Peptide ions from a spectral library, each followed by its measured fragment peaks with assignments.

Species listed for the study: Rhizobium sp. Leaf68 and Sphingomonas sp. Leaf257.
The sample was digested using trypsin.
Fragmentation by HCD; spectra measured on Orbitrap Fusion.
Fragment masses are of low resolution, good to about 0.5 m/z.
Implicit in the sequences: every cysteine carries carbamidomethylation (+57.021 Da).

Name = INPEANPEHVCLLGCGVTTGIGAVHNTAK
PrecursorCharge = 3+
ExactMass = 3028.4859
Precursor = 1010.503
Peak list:
183.1:17
227.1:25
228.2:43 [b2]
298.2:29
325.2:21 [b3]
412.2:31
440.2:19
484.3:18 [y10^2]
551.5:20 [b10^2]
570.4:39 [y5]
585.4:24 [y12^2]
631.3:20 [b11^2]
639.3:17 [b6]
669.5:20 [y6]
687.9:19 [b12^2]
743.7:22 [y15^2]
768.0:21
772.1:22 [y16^2]
797.5:100 [y8]
798.3:27 [y8 13C]
803.5:29
829.0:17
859.1:17
867.8:20
910.5:21 [y9]
917.4:18
929.1:25
931.0:19 [b17^2]
934.7:68 [y27^3]
935.4:86
937.0:20
964.8:17
967.6:61 [y10]
972.3:18
973.1:22
1005.0:18
1008.3:21
1058.8:23
1068.6:37 [y11]
1169.7:17 [y12]
Probability: 0.99

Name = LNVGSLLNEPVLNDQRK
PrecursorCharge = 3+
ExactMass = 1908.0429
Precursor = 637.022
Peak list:
120.1:10
175.1:9
183.1:21
186.2:11
200.1:11 [a2]
201.1:8
211.2:23 [b2-NH3]
228.2:100 [b2]
240.1:14
244.1:8
258.1:16
371.2:12
431.3:19 [y3]
440.2:12
442.4:8
485.3:36 [y8^2]
539.3:8
603.4:12
606.9:21 [y10^2]
645.3:8
655.6:10
660.3:12 [y5]
663.5:34 [y11^2]
705.1:8
716.4:13
720.0:18 [y12^2]
754.6:9 [y13-H2O^2]
763.6:18 [y13^2]
773.5:17 [y6]
774.5:11 [y6 13C]
783.5:15
792.1:80 [y14^2]
793.1:9
832.8:9
841.6:50 [y15^2]
898.5:10 [y16^2]
902.5:14
952.5:9 [y8-NH3]
969.6:57 [y8]
970.5:19 [y8 13C]
Probability: 0.99